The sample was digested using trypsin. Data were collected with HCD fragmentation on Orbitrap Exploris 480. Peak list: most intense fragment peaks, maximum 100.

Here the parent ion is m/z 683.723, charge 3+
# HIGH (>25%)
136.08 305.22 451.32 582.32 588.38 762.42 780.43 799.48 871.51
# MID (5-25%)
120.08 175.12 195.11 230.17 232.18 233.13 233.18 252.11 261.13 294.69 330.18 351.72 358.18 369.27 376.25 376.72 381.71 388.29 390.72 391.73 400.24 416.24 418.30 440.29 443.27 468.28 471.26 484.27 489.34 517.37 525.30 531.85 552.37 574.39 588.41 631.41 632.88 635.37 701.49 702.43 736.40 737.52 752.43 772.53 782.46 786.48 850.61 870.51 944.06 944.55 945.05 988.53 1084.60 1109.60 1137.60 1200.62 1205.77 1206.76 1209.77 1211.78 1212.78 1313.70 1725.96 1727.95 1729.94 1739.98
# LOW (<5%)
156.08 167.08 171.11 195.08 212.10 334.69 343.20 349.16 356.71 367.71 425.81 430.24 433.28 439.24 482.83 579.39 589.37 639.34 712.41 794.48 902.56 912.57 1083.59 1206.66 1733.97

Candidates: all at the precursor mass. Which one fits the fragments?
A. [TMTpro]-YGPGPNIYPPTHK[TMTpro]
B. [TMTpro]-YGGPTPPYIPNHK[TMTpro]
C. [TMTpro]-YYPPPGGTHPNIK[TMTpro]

[TMTpro]-YGGPTPPYIPNHK[TMTpro], listed as B. Matched b and y fragment ions: 6 for A, 14 for B and 4 for C.

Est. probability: 99%
Peak labels: imm Y = 136.08, int(PP) = 195.11, int(PN) = 212.10, int(PY-CO) = 233.13, int(NH) = 252.11, int(PY) = 261.13, y2 2+ = 294.69, tag ion = 305.22, y3-NH3 2+ = 343.20, int(PNH) = 349.16, y3 2+ = 351.72, int(PPY) = 358.18, y4-NH3 2+ = 391.73, y4 2+ = 400.24, a1 = 440.29, y1 = 451.32, b1 = 468.28, int(PPYI) = 471.26, b2 = 525.30, b3 = 582.32, y2 = 588.38, y8 2+ = 635.37, y3 = 702.43, a5 = 752.43, b5-H2O = 762.42, b5 = 780.43, y4-NH3 = 782.46, y4 = 799.48, y5 = 912.57, a8 = 1109.60, b8 = 1137.60